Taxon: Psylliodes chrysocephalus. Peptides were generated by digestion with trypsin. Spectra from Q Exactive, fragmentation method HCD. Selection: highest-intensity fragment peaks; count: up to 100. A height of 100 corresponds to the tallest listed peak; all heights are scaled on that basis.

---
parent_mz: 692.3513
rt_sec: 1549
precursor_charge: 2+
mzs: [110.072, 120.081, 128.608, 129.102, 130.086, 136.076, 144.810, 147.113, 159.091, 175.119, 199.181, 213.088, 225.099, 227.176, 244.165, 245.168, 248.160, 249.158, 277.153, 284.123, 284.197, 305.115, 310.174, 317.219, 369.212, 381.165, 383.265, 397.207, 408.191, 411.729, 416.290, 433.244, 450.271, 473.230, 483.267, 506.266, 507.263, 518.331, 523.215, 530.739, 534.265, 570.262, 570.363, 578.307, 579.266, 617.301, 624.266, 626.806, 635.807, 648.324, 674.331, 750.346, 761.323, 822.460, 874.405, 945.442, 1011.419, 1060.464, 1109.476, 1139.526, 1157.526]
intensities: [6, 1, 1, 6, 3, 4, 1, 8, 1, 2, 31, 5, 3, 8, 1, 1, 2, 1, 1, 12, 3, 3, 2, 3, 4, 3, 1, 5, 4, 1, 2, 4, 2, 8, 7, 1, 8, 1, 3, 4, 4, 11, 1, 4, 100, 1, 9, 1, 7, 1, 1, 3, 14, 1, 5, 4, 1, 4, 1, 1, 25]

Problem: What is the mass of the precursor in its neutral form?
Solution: From (m/z − 1.00728) × 2 we get 1382.688 Da.

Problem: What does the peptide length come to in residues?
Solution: Residue count: 12.

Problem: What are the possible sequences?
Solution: LLPDALHTDC(+57.02)TK
Confidence: 0.99
Runners-up: none close

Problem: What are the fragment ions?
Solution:
m/z 110.072: H immonium
m/z 129.102: y1-H2O
m/z 130.086: y1-NH3
m/z 147.113: y1
m/z 199.181: a2
m/z 213.088: PD internal
m/z 227.176: b2
m/z 248.160: y2
m/z 284.123: PDA internal
m/z 381.165: y6(2+)
m/z 397.207: LPDA internal
m/z 408.191: y3
m/z 473.230: y8(2+)
m/z 523.215: y4
m/z 530.739: y9(2+)
m/z 534.265: PDALH internal
m/z 570.262: y10-H2O(2+)
m/z 579.266: y10(2+)
m/z 624.266: y5
m/z 626.806: y11-H2O(2+)
m/z 635.807: y11(2+)
m/z 761.323: y6
m/z 874.405: y7
m/z 945.442: y8
m/z 1060.464: y9
m/z 1139.526: y10-H2O
m/z 1157.526: y10